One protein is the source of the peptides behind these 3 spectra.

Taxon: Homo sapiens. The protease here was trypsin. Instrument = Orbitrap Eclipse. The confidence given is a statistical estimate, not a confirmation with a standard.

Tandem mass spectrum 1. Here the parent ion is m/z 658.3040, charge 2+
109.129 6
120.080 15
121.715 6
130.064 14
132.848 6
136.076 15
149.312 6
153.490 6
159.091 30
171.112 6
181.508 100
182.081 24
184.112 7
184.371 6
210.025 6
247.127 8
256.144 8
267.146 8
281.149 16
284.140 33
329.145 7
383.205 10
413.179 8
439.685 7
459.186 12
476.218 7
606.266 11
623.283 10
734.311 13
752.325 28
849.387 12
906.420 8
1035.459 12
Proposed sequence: QAEFFEPWVY
Estimated confidence: high, 99%
Fragment ions: 284.140 = int PW, 159.091 = imm W, 752.325 = b6, 182.081 = y1, 281.149 = y2, 136.076 = imm Y, 120.080 = imm F, 734.311 = b6-18, 459.186 = b4-17, 1035.459 = b8, 623.283 = b5, 383.205 = int PWV, 413.179 = int EPW, 256.144 = int PW-28, 329.145 = b3, 476.218 = b4

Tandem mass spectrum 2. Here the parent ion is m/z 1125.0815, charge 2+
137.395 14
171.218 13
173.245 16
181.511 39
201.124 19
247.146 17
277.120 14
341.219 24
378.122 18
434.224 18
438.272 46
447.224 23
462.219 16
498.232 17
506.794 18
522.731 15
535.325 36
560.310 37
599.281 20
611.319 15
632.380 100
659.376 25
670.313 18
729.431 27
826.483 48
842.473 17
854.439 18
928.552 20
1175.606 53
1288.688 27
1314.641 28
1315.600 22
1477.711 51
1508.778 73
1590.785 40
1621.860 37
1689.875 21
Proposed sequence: VFEALVIYMESLALAHADEK
Estimated confidence: high, 99%
Fragment ions: 1477.711 = y13, 1590.785 = y14, 560.310 = b5, 1314.641 = y12, 659.376 = b6, 447.224 = b4, 1689.875 = y15, 599.281 = y5, 670.313 = y6, 854.439 = y8, 247.146 = b2, 462.219 = y4

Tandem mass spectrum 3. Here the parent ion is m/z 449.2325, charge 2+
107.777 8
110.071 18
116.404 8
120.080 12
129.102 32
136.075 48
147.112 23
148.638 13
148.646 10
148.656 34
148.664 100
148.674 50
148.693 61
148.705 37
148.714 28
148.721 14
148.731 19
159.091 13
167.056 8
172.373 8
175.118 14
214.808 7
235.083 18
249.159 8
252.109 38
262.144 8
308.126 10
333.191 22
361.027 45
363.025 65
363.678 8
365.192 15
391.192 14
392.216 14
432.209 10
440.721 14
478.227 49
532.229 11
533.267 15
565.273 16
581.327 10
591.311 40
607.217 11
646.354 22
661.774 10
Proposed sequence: NHLAEWK
Estimated confidence: fairly high, 95%
Fragment ions: 252.109 = b2, 129.102 = y1-18, 147.112 = y1, 333.191 = y2, 646.354 = y5, 235.083 = b2-17, 110.071 = imm H, 565.273 = b5, 365.192 = b3, 533.267 = y4, 440.721 = precursor-17^2, 159.091 = imm W

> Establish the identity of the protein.
DNA-dependent protein kinase catalytic subunit (PRKDC, P78527).